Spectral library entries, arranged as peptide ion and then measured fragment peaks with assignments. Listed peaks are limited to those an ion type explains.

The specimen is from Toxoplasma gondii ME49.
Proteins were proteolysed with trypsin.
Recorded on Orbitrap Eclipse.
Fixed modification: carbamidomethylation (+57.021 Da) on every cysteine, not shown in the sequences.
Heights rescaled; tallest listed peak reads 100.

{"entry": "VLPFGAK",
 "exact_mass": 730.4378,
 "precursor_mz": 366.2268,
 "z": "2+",
 "ions": [[70.065, 41, "imm(P)"], [72.081, 59, "imm(V)"], [84.080, 19, "imm(K-NH3)"], [86.096, 100, "imm(L/I)"], [101.107, 1, "imm(K)"], [120.081, 49, "imm(F)"], [129.102, 21, "y1-H2O"], [130.086, 12, "y1-NH3"], [147.113, 25, "y1"], [183.149, 3, "internal-LP-CO"], [185.165, 84, "a2"], [200.139, 2, "y2-H2O"], [201.122, 2, "y2-NH3"], [205.098, 4, "internal-FG"], [211.142, 1, "internal-LP"], [213.160, 10, "b2"], [217.133, 20, "internal-PF-CO"], [218.150, 9, "y2"], [245.128, 10, "internal-PF"], [257.162, 1, "y3-H2O"], [260.151, 7, "y5++"], [275.171, 30, "y3"], [276.134, 2, "internal-FGA"], [302.150, 26, "internal-PFG"], [373.188, 10, "internal-PFGA"], [422.240, 25, "y4"], [519.289, 36, "y5"], [632.374, 3, "y6"]]}
Confidence: 99%

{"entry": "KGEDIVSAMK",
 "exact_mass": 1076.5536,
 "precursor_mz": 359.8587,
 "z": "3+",
 "ions": [[84.044, 11, "imm(E-H2O)"], [84.080, 68, "imm(K-NH3)"], [86.096, 100, "imm(L/I)"], [104.052, 30, "imm(M)"], [129.102, 47, "y1-H2O"], [130.086, 36, "y1-NH3"], [131.081, 8, "internal-SA-CO"], [147.113, 46, "y1"], [159.075, 7, "internal-SA"], [240.133, 11, "internal-VSA-H2O"], [258.146, 9, "internal-VSA"], [278.153, 30, "y2"], [302.097, 7, "internal-GED"], [315.166, 20, "b3"], [349.192, 13, "y3"], [412.183, 14, "b4-H2O"], [413.168, 7, "b4-NH3"], [430.194, 51, "b4"], [436.223, 51, "y4"], [515.282, 27, "a5"], [535.290, 11, "y5"], [543.278, 24, "b5"]]}
Confidence: 99%

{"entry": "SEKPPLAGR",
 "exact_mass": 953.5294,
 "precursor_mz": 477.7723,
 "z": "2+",
 "ions": [[84.081, 9, "imm(K-NH3)"], [86.096, 1, "imm(L/I)"], [175.119, 2, "y1"], [189.087, 6, "a2"], [217.082, 3, "b2"], [232.141, 1, "y2"], [257.161, 4, "y5++"], [303.177, 1, "y3"], [305.688, 28, "y6++"], [327.167, 2, "b3-H2O"], [361.222, 1, "y7-NH3++"], [369.735, 9, "y7++"], [416.262, 2, "y4"], [442.230, 2, "b4"], [513.315, 22, "y5"], [593.341, 4, "y6-NH3"], [610.367, 100, "y6"], [738.462, 6, "y7"]]}
Confidence: 99%

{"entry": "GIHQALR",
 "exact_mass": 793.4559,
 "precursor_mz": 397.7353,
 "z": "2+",
 "ions": [[86.096, 17, "imm(L/I)"], [110.071, 96, "imm(H)"], [112.087, 3, "imm(R-NH3)"], [143.118, 51, "a2"], [157.134, 2, "internal-AL-CO"], [158.092, 7, "y1-NH3"], [171.113, 3, "b2"], [175.119, 29, "y1"], [185.129, 1, "internal-AL"], [200.103, 3, "internal-QA"], [251.151, 2, "internal-IH"], [266.125, 15, "internal-HQ"], [271.177, 6, "y2-NH3"], [280.177, 1, "a3"], [288.203, 6, "y2"], [290.162, 19, "b3-H2O"], [304.170, 1, "y5-NH3++"], [308.172, 12, "b3"], [312.683, 100, "y5++"], [337.162, 5, "internal-HQA"], [342.214, 2, "y3-NH3"], [359.241, 37, "y3"], [369.225, 2, "y6++"], [389.222, 2, "p-NH3++"], [436.230, 3, "b4"], [450.246, 4, "internal-IHQA"], [469.288, 12, "y4-H2O"], [470.272, 13, "y4-NH3"], [487.299, 99, "y4"], [507.268, 3, "b5"], [607.331, 5, "y5-NH3"], [624.357, 56, "y5"]]}
Confidence: 99%